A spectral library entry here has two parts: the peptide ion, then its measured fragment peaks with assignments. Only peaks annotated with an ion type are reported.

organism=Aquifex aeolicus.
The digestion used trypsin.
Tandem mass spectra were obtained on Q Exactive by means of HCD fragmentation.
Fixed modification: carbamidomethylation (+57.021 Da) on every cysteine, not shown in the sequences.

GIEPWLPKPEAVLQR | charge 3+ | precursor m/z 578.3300
159.091 <24> Imm-W
171.113 <49> b2
175.119 <14> y1
183.149 <24> internal-LP-28
211.144 <15> internal-LP
226.155 <44> internal-PK
256.144 <21> internal-PW-28
284.139 <69> internal-PW
300.153 <12> b3
397.223 <22> internal-PWL
406.735 <22> y7^2+
470.781 <13> y8^2+
478.614 <25> y12^3+
478.949 <26> y12^3+ isotope
519.309 <37> y9^2+
575.851 <35> y10^2+
586.367 <14> y5
668.891 <16> y11^2+
669.390 <17> y11^2+ isotope
717.418 <36> y12^2+
772.932 <15> y13-18^2+
773.430 <21> y13-17^2+
812.462 <92> y7
1037.610 <100> y9
P(correct): 99%

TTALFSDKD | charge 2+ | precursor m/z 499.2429
157.133 <28> internal-AL-28
173.092 <18> internal-TA
175.107 <92> a2
185.092 <76> b2-18
185.128 <22> internal-AL
203.103 <46> b2
244.130 <24> y2-18
256.129 <75> b3-18
262.140 <41> y2
274.141 <28> b3
377.167 <21> y3
464.199 <54> y4
611.267 <95> y5
724.353 <36> y6
795.386 <100> y7
P(correct): 90%

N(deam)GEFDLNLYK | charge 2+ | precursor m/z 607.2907
159.076 <7> internal-GE-28
173.056 <58> b2
187.071 <16> internal-GE
201.123 <7> internal-DL-28
228.134 <17> internal-LN
229.118 <9> internal-DL
263.103 <9> internal-FD
274.103 <21> a3
284.088 <15> b3-18
302.098 <69> b3
310.176 <57> y2
341.219 <9> internal-LNL
343.161 <26> internal-DLN
421.170 <8> a4
423.261 <24> y3
449.167 <9> b4
456.243 <15> internal-DLNL
490.230 <13> internal-FDLN
537.303 <38> y4
650.387 <54> y5
765.414 <97> y6
912.478 <100> y7
1023.513 <8> y8-18
1041.521 <16> y8
1098.543 <16> y9
P(correct): 99%

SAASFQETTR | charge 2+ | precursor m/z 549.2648
159.077 <94> b2
175.119 <16> y1
212.102 <7> b3-18
230.113 <31> b3
258.108 <3> internal-QE
276.134 <6> internal-FQ
276.165 <9> y2
299.135 <10> b4-18
308.656 <5> y5-18^2+
317.146 <7> b4
317.662 <4> y5^2+
377.215 <18> y3
382.684 <6> y6-17^2+
391.195 <13> y6^2+
426.197 <4> y7-17^2+
461.225 <5> y8-18^2+
506.258 <47> y4
616.309 <5> y5-18
617.293 <11> y5-17
634.317 <69> y5
781.384 <63> y6
850.405 <6> y7-18
868.416 <100> y7
921.438 <7> y8-18
939.453 <79> y8
P(correct): 99%

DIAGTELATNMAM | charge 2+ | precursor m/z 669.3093
150.058 <60> y1
157.134 <12> internal-IA-28
185.128 <21> internal-IA
201.123 <100> a2
215.140 <16> internal-EL-28
216.099 <12> internal-TN
221.096 <37> y2
229.118 <67> b2
230.115 <13> internal-AGT
243.135 <14> internal-EL
300.156 <14> b3
569.256 <17> b6-18
587.269 <13> b6
700.349 <16> b7
771.390 <13> b8
854.421 <19> b9-18
968.466 <25> b10-18
1117.523 <12> b11
P(correct): 99%